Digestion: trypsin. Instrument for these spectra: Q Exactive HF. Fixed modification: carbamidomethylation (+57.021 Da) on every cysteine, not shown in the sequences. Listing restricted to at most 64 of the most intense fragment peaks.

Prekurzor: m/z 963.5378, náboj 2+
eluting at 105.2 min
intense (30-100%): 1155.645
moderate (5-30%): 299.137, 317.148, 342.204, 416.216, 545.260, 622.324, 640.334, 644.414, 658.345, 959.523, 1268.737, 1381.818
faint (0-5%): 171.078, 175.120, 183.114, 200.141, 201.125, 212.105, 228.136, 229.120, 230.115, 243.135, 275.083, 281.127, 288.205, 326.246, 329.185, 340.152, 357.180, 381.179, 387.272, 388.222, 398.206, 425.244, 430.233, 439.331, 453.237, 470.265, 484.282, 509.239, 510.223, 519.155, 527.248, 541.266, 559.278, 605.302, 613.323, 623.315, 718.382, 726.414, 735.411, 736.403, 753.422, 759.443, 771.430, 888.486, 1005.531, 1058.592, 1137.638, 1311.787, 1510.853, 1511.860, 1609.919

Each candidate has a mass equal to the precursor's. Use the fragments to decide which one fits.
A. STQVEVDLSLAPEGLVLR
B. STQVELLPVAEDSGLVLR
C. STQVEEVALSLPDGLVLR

B

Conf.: firm, 99%
Ion assignments:
mz,ion
175.120,y1
288.205,y2
387.272,y3
644.414,y6
759.443,y7
888.486,y8
959.523,y9
1058.592,y10
1155.645,y11
1268.737,y12
1381.818,y13
1510.853,y14
1609.919,y15
317.148,b3
416.216,b4
545.260,b5
658.345,b6
771.430,b7
1137.638,y11-H2O
171.078,b2-H2O
299.137,b3-H2O
398.206,b4-H2O
527.248,b5-H2O
640.334,b6-H2O
753.422,b7-H2O
388.222,a4
200.141,int(QV-CO)
201.125,int(VE-CO)
212.105,int(TQ-H2O)
228.136,int(QV)
229.120,int(VE)
230.115,int(TQ)
243.135,int(EL)
326.246,int(LVL)
329.185,int(TQV)
342.204,int(VEL)
357.180,int(QVE)
470.265,int(QVEL)
1511.860,y14+i